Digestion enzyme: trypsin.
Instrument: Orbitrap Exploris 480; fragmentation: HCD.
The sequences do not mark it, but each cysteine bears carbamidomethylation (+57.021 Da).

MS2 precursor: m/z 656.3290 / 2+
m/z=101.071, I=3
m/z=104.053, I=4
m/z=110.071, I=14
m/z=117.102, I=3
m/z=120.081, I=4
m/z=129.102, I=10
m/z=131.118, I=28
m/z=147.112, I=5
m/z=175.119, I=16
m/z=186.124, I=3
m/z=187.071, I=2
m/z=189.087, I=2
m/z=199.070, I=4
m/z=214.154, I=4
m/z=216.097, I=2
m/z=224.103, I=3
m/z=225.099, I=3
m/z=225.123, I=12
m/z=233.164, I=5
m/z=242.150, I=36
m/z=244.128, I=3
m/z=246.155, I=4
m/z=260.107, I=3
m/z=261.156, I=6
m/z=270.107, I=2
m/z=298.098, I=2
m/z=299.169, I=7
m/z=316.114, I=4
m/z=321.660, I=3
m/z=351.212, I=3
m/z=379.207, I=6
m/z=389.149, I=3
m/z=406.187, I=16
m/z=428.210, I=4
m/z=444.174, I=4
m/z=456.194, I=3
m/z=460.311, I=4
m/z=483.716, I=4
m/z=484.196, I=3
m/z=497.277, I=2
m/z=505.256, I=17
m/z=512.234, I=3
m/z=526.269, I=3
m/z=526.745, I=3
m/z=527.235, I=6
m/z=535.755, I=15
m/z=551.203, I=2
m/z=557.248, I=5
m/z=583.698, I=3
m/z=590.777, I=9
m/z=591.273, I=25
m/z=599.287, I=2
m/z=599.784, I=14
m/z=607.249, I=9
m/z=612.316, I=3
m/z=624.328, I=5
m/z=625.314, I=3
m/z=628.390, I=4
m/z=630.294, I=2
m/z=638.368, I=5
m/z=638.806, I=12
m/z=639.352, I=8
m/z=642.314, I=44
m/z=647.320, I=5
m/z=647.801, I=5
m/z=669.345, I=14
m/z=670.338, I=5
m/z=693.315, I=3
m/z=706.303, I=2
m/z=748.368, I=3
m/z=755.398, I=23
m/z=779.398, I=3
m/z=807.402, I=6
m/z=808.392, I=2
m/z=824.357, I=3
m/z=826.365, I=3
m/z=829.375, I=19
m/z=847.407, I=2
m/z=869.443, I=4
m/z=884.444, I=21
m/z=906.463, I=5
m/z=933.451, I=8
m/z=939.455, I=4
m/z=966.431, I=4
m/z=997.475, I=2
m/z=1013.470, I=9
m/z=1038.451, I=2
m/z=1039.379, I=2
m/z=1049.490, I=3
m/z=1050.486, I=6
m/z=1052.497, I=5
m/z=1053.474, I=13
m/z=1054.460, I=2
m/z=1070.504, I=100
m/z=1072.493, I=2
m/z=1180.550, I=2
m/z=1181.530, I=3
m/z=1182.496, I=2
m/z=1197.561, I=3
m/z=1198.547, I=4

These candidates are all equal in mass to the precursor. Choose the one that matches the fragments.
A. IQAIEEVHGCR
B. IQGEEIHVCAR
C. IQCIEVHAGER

Choice B, IQGEEIHVCAR.

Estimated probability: 0.99
Annotated peaks:
- y1+, 175.119
- y2+, 246.155
- y3+, 406.187
- y4+, 505.256
- y5+, 642.314
- y5++, 321.660
- y6+, 755.398
- y7+, 884.444
- y8+, 1013.470
- y9+, 1070.504
- y9++, 535.755
- y10+, 1198.547
- y10++, 599.784
- b2+, 242.150
- b3+, 299.169
- b4+, 428.210
- b5+, 557.248
- b6+, 670.338
- b7+, 807.402
- b8+, 906.463
- y9-H2O+, 1052.497
- y9-NH3+, 1053.474
- y9-H2O++, 526.745
- y9-NH3++, 527.235
- y10-H2O+, 1180.550
- y10-NH3+, 1181.530
- y10-H2O++, 590.777
- y10-NH3++, 591.273
- b2-NH3+, 225.123
- a2+, 214.154
- a7+, 779.398
- parent-H2O++, 647.320
- parent-NH3++, 647.801
- internal GE, 187.071
- internal VC, 260.107
- internal GEE, 316.114
- internal QGEE, 444.174
- Q immonium, 101.071
- H immonium, 110.071